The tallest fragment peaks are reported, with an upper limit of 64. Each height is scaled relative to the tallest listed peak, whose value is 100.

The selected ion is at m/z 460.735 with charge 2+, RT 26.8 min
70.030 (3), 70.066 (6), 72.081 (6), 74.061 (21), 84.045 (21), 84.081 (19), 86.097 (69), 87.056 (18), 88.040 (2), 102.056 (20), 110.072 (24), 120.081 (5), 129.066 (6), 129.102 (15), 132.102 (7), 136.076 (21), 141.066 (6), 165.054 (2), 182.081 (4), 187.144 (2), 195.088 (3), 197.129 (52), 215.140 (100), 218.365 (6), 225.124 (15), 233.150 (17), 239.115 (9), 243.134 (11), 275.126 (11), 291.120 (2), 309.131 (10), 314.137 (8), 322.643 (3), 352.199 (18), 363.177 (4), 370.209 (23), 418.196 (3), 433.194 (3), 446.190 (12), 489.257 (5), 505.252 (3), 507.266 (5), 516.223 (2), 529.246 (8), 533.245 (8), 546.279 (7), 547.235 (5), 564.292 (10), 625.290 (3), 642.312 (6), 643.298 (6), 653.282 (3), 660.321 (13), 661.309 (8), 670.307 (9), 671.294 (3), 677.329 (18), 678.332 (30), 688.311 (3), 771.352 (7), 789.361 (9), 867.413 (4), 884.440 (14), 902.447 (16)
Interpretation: ELNGHHTL
Probability: 99%
Modified residues: none
Formula: C39H61N13O13
Calculated mass: 919.4512 Da
Intensity explained: 67%
Protein's organism: Homo sapiens
Residues the ladder does not order: E1-L2
Peak labels:
m/z 132.102: y1 +L
m/z 233.150: y2 +T
m/z 370.209: y3 +H
m/z 507.266: y4 +H
m/z 564.292: y5 +G
m/z 678.332: y6 +N
m/z 243.134: b2 +EL
m/z 688.311: b6
m/z 789.361: b7 +T
m/z 352.199: y3-H2O
m/z 489.257: y4-H2O
m/z 546.279: y5-H2O
m/z 660.321: y6-H2O
m/z 661.309: y6-NH3
m/z 225.124: b2-H2O
m/z 533.245: b5-H2O
m/z 670.307: b6-H2O
m/z 671.294: b6-NH3
m/z 771.352: b7-H2O
m/z 102.056: a1
m/z 215.140: a2
m/z 195.088: internal GH
m/z 239.115: internal HT
m/z 275.126: internal HH
m/z 309.131: internal NGH
m/z 433.194: internal GHHT
m/z 446.190: internal NGHH
m/z 74.061: imm. T
m/z 84.045: imm. E-H2O
m/z 86.097: imm. L/I
m/z 87.056: imm. N
m/z 110.072: imm. H

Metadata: Species of origin: Homo sapiens. Recorded for this sample: extract: MHC class I immunoprecipitated peptides. Prep note: protease digestion skipped. Measurements were performed with orbitrap as the instrument.